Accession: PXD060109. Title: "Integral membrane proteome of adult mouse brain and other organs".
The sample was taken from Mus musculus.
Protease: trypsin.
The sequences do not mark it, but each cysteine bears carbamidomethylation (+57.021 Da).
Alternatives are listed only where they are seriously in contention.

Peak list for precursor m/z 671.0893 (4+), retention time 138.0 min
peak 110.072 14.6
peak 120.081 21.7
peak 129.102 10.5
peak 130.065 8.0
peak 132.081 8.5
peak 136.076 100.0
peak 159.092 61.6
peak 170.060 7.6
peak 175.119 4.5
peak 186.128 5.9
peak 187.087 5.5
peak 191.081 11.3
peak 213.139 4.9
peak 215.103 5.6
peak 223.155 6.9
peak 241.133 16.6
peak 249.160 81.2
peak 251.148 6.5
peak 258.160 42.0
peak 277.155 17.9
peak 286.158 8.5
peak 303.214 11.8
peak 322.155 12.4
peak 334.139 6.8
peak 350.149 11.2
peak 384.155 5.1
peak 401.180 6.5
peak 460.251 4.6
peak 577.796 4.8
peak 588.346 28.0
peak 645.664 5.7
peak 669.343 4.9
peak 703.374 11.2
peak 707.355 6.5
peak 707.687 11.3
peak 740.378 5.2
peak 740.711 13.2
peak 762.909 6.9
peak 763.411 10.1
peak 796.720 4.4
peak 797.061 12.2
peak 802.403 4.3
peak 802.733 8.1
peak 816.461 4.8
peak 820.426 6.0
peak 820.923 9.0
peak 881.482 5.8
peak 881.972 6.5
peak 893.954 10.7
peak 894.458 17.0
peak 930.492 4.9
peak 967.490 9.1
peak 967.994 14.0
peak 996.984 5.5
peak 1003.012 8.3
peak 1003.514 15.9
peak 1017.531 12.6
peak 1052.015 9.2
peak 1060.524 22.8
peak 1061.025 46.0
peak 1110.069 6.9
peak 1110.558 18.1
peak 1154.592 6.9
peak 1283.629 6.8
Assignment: LYWVDAFFDKIEHSNLDGLDRK
Confidence: very strong, 99%
Mods: none | Backbone bonds with an ion: 16 of 21 | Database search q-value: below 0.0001 | Source protein: Low-density lipoprotein receptor-related protein 2 (Lrp2, A2ARV4) | Residues: 883-904 | Observed mass: 2680.328 Da | Order taken from the database: L1-Y2, K10-I11, G18-D20, R21-K22
Assigned peaks: 110.07 (H immonium), 120.08 (F immonium), 129.10 (y1-H2O), 136.08 (Y immonium), 159.09 (W immonium), 215.10 (internal VD), 249.16 (a2), 277.16 (b2), 303.21 (y2), 322.16 (internal YW-CO), 334.14 (internal DAF), 350.15 (internal YW), 401.18 (internal WVD), 577.80 (y10²⁺), 588.35 (y5), 703.37 (y6), 707.36 (y18³⁺), 707.69 (y18³⁺+i), 740.38 (y19³⁺), 740.71 (y19³⁺+i), 762.91 (y13²⁺), 763.41 (y13²⁺+i), 802.40 (y20³⁺), 802.73 (y20³⁺+i), 816.46 (y7), 820.43 (y14²⁺), 820.92 (y14²⁺+i), 893.95 (y15²⁺), 894.46 (y15²⁺+i), 930.49 (y8), 967.49 (y16²⁺), 967.99 (y16²⁺+i), 1003.01 (y17²⁺), 1003.51 (y17²⁺+i), 1017.53 (y9), 1052.02 (y18-NH3²⁺), 1060.52 (y18²⁺), 1061.03 (y18²⁺+i), 1110.07 (y19²⁺), 1154.59 (y10), 1283.63 (y11)